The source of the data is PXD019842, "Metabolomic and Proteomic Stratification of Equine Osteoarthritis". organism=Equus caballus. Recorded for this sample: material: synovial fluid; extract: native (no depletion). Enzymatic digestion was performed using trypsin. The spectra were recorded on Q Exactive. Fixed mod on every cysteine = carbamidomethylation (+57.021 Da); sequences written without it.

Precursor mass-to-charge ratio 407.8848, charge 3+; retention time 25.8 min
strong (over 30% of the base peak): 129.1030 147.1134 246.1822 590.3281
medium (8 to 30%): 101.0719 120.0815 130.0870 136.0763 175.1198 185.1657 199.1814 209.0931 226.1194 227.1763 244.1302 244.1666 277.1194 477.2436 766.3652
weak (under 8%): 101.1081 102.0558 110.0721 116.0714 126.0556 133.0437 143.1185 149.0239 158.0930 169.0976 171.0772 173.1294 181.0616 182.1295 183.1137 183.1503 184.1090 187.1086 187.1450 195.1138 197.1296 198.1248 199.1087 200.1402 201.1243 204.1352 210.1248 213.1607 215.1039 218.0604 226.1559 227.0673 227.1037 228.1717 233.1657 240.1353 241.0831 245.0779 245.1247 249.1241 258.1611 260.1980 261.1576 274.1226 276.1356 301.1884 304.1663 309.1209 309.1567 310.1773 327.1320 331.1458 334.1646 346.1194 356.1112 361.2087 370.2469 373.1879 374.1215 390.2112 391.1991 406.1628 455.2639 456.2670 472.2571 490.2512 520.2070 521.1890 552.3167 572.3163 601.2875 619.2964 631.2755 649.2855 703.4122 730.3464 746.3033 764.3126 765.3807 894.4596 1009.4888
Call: LVDKFQ[Deamidated]EDVK
Confidence in the match: confident, 99%
Chemical formula: C55H88N12O19; Theoretical neutral mass: 1220.6289 Da; Precursor mass error: +3.0 ppm; Share of listed intensity explained: 46%; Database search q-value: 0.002
Fragment matches: 101.1081 [imm(K)], 102.0558 [imm(E)], 120.0815 [imm(F)], 129.1030 [y1-H2O], 130.0870 [y1-NH3], 147.1134 [y1], 185.1657 [a2], 213.1607 [b2], 228.1717 [y2-H2O], 246.1822 [y2], 310.1773 [b3-H2O], 356.1112 [internal-Q[Deamidated]ED-H2O], 361.2087 [y3], 374.1215 [internal-Q[Deamidated]ED], 391.1991 [internal-DKF], 406.1628 [internal-FQ[Deamidated]E], 490.2512 [y4], 521.1890 [internal-FQ[Deamidated]ED], 601.2875 [y5-H2O], 619.2964 [y5], 766.3652 [y6], 894.4596 [y7], 1009.4888 [y8]